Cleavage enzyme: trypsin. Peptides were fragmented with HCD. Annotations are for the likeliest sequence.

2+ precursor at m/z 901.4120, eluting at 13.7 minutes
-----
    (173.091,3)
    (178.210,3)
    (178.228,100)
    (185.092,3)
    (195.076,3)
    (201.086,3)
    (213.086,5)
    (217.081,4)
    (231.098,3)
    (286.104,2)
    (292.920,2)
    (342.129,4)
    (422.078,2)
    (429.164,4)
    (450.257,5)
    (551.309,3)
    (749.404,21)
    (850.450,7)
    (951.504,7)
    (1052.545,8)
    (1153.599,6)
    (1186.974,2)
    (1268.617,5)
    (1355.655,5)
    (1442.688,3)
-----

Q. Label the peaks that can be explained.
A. 749.404 -> y7, 1052.545 -> y10, 850.450 -> y8, 951.504 -> y9, 1153.599 -> y11, 213.086 -> b2-H2O, 1268.617 -> y12, 1355.655 -> y13, 450.257 -> y4, 342.129 -> b3-H2O, 429.164 -> b4-H2O, 217.081 -> ES internal, 1442.688 -> y14, 551.309 -> y5, 231.098 -> b2

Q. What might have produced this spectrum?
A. ETESSDTTTTPTTTTTK (99%)

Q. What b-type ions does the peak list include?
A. b2.

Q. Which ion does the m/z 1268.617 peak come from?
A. At m/z 1268.617: y12, corresponding to the last 12 residues (DTTTTPTTTTTK), charge 1+.

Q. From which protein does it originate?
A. Uncharacterized protein At1g09520 (At1g09520, Q0WLC9), residues 219 to 235.